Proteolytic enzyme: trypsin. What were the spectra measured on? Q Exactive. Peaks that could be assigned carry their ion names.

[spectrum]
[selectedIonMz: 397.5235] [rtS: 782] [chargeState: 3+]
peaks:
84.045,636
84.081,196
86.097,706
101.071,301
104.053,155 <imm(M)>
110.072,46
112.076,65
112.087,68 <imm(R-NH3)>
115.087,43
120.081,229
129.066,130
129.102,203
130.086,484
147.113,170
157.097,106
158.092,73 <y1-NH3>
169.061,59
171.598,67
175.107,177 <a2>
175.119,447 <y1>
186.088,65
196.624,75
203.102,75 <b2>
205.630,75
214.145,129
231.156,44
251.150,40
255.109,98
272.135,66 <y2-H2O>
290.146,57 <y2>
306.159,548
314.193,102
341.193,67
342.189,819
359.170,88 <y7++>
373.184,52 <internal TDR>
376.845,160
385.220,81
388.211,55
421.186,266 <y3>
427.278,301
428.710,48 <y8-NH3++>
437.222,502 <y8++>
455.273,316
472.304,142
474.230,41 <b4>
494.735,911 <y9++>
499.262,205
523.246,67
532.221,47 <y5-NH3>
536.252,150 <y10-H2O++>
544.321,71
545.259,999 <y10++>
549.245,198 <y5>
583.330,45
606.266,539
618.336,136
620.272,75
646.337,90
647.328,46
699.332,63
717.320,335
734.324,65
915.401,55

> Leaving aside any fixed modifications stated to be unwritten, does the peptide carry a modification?
No, none to report.

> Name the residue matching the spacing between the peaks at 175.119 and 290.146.
Subtraction gives 115.027, which matches the residue mass of aspartate (D) (115.027).

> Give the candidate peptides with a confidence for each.
TTDRPAGAMDR
Reliability: confident
Further peaks fit a co-eluting peptide: RGQIQGQDMR/3 at m/z 396.87, with y2 at 306.16; b3 at 342.19; b4 at 455.27; b5 at 583.33; y5 at 606.27; y6 at 734.32